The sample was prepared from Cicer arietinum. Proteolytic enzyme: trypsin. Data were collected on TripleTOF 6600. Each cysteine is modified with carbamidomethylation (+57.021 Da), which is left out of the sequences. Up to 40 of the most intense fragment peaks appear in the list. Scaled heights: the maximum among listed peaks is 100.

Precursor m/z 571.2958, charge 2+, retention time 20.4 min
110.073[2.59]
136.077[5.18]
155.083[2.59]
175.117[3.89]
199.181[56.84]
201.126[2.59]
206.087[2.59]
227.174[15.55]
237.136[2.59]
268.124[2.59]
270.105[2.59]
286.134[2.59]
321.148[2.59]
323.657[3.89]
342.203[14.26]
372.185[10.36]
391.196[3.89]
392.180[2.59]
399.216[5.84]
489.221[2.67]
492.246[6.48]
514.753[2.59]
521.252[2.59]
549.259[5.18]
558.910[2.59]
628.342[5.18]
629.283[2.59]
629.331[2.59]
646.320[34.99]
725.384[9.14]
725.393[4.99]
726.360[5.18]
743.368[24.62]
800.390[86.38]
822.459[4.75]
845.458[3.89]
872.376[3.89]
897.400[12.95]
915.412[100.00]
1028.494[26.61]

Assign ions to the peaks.
915.412: y9+
800.390: y8+
199.181: a2+
646.320: y6+
1028.494: y10+
743.368: y7+
227.174: b2+
342.203: b3+
897.400: y9-H2O+
372.185: y7++
492.246: y4+
399.216: b4+
549.259: y5+
175.117: y1+
323.657: y6++
391.196: y3+
270.105: DGP internal
392.180: y8-NH3++
514.753: y10++
629.283: y6-NH3+

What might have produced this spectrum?
ILDGPPGTSER (0.99)

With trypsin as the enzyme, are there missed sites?
No site was missed.

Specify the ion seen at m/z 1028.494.
You are looking at y10+ at m/z 1028.494, which corresponds to the last 10 residues (LDGPPGTSER), charge 1+.

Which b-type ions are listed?
b2, b3 and b4.